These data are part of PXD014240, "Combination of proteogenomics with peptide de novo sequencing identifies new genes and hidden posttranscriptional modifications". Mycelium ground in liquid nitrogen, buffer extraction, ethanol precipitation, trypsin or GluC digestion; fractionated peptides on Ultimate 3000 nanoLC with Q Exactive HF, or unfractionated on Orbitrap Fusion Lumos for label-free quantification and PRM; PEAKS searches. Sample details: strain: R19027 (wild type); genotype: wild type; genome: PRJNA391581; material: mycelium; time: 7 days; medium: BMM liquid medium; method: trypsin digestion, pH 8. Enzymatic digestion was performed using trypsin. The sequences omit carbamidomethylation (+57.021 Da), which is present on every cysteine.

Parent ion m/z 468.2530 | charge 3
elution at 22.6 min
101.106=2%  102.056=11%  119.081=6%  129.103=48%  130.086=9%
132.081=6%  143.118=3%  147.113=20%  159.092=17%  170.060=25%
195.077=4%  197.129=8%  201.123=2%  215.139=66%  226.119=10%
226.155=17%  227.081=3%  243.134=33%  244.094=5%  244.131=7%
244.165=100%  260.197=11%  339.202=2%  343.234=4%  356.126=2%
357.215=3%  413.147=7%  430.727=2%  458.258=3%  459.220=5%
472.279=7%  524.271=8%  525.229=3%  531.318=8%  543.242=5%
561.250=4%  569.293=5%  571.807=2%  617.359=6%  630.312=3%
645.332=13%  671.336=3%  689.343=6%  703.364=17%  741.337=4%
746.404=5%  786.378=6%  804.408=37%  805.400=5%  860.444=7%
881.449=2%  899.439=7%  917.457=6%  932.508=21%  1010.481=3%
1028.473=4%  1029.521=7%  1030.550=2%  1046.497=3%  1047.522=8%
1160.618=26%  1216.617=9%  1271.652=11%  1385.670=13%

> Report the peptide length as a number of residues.
13 residues long.

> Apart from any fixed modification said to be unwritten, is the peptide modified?
No reportable modification.

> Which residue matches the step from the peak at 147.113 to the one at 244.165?
A gap of 97.052 fits proline (P), residue mass 97.053.

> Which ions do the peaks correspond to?
imm K = 101.106; imm E = 102.056; y1-H2O = 129.103; y1-NH3 = 130.086; y1 = 147.113; internal VP = 197.129; internal TV = 201.123; a2 = 215.139; y2-H2O = 226.155; b2 = 243.134; internal DK = 244.131; y2 = 244.165; y3 = 343.234; internal LDK = 357.215; internal LDKT = 458.258; y10 2+ = 524.271; y5 = 531.318; y11-H2O 2+ = 571.807; y12 2+ = 645.332; y7 = 703.364; y8 = 804.408; y9 = 932.508; y10-H2O = 1029.521; y11 = 1160.618; y12-H2O = 1271.652

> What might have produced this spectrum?
LELDKTGDSTVPK (confident)

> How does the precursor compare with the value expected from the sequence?
Referenced to the computed m/z of 468.2523, the error is +1.5 ppm.